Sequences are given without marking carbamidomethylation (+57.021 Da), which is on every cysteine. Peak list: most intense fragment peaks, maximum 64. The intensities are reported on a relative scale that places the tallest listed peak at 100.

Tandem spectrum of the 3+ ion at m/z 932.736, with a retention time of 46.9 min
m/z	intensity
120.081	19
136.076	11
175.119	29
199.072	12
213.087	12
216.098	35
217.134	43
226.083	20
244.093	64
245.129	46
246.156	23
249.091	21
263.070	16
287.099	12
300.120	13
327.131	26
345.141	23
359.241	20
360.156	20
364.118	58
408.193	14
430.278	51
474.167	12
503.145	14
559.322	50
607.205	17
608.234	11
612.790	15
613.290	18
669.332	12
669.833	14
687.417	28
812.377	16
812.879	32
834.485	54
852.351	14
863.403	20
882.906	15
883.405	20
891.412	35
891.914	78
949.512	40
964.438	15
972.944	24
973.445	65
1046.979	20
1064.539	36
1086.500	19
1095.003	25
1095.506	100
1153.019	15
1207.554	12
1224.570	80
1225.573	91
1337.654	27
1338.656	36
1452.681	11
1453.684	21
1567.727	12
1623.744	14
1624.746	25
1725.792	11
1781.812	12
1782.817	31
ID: NETM(+15.99)DPFYGTGDDICDDFKEALAR
Reliability: about even
Other possibilities: NETM(+15.99)DPFYGTGNDICDDFKEALAR at M+1 (less likely)
Explained peaks (first sequence):
mz,ion
175.119,y1
246.156,y2
359.241,y3
430.278,y4
559.322,y5
687.417,y6
834.485,y7
949.512,y8
1064.539,y9
1224.570,y10
612.790,y10++
1337.654,y11
669.332,y11++
1452.681,y12
1624.746,y14
1725.792,y15
1782.817,y16
973.445,y17++
1046.979,y18++
1095.506,y19++
1153.019,y20++
244.093,b2
345.141,b3
607.205,b5
1207.554,y10-NH3
882.906,y16-H2O++
964.438,y17-H2O++
1086.500,y19-H2O++
226.083,b2-H2O
327.131,b3-H2O
474.167,b4-H2O
216.098,a2
213.087,int. DP
217.134,int. PF-CO
245.129,int. PF
249.091,int. TM(+15.99)
263.070,int. M(+15.99)D
360.156,int. DPF
364.118,int. TM(+15.99)D
408.193,int. PFY
120.081,immonium F
136.076,immonium Y
613.290,y10++ isotope
669.833,y11++ isotope
883.405,y16-H2O++ isotope
1225.573,y10 isotope
1338.656,y11 isotope

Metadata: The analysed material came from Prevotella intermedia ATCC 25611 = DSM 20706. The sample: strain: ATCC 25611. Enzymatic digestion was performed using trypsin. Acquisition instrument: Orbitrap Fusion Lumos.